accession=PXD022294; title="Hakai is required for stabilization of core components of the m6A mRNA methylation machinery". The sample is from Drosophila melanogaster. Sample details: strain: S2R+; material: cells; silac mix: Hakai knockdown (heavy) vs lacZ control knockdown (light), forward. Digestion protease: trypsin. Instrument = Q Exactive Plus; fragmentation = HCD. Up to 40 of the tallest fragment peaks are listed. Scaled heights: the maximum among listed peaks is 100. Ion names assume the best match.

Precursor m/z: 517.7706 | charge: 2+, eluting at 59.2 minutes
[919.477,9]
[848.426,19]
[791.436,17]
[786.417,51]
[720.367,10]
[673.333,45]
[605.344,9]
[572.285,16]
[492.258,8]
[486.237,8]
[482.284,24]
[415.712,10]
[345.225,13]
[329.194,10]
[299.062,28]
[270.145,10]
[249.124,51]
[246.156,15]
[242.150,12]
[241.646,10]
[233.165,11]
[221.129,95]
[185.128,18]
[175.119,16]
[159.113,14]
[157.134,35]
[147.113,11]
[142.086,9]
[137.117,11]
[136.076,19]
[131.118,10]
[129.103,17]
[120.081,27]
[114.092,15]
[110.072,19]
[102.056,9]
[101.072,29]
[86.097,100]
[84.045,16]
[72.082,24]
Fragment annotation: y1 +R(+10.01) 185.128, y4 +MQQ 572.285, y5 +T 673.333, y6 +L 786.417, b2 +TF 249.124, a2 221.129, immonium Q-NH3 84.045, immonium L/I 86.097, immonium Q 101.072, immonium F 120.081
Best candidate: TFLTMQQR(+10.01) - 99%
Modified residues: a heavy SILAC label on R8 | Molecular formula: C38[13C]6H73N9[15N]4O13S | Precursor error: +1.2 ppm | Backbone bonds with an ion: 4 of 7 | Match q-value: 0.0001 | Precursor neutral mass: 1033.527 Da | Stretches of unproven order: T1-F2, M5-Q7